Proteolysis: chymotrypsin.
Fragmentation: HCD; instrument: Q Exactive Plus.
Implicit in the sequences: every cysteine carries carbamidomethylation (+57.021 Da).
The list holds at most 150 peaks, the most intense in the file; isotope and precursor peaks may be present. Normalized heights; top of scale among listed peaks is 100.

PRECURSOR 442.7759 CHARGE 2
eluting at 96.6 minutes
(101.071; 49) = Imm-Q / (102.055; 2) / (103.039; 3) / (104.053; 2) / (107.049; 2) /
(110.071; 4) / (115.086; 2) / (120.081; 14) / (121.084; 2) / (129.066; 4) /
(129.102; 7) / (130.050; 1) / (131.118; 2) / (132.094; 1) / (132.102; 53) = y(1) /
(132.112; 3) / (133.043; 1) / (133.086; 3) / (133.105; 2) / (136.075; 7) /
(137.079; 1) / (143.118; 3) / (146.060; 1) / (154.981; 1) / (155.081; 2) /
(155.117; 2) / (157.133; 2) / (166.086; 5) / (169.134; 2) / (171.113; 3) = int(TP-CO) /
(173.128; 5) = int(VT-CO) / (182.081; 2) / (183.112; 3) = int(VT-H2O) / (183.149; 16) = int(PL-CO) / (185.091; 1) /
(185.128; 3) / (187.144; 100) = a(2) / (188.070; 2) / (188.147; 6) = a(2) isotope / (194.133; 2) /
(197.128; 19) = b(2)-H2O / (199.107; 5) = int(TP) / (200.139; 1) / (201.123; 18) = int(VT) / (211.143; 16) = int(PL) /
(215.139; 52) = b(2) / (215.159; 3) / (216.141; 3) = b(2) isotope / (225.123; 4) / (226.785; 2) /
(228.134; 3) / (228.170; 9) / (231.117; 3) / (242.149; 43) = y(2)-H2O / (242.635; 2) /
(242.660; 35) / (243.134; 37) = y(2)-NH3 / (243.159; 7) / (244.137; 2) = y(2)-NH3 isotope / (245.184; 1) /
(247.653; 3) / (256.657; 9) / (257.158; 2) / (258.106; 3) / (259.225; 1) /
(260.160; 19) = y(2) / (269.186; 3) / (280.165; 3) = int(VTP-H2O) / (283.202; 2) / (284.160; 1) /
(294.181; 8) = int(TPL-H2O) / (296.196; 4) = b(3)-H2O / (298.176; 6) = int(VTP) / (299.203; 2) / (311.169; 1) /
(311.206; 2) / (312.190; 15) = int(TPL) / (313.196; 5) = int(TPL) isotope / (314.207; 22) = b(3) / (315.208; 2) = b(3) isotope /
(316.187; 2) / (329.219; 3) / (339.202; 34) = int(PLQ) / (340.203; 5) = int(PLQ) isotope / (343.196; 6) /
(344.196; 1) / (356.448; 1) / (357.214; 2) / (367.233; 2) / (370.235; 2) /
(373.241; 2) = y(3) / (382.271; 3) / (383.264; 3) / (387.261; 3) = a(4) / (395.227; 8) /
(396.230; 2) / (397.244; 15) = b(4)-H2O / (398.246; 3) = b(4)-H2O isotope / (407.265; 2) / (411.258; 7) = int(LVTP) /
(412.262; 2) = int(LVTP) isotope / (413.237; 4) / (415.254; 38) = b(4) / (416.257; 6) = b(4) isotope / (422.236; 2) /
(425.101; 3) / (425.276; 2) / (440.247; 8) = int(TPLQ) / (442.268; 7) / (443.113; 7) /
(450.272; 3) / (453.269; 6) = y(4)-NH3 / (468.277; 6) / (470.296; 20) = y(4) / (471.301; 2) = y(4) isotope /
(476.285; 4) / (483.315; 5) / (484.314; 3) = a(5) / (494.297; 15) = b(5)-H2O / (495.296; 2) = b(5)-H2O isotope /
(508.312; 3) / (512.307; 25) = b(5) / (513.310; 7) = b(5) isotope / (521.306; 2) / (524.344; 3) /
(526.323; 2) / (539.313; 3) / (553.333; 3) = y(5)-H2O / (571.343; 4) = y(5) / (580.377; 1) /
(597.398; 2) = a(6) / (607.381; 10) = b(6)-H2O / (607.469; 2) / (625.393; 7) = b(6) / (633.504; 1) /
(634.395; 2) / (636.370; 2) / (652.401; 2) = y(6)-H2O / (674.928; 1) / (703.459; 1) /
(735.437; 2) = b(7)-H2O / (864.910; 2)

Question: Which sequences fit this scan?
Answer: {"TLVTPLQL": "confident"}

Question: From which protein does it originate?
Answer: ATP-dependent RNA helicase A (DHX9, Q08211), residues 1060 to 1067.

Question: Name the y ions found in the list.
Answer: y1, y2, y3, y4 and y5.

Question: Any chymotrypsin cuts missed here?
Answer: Missed after L2 and L6; count 2.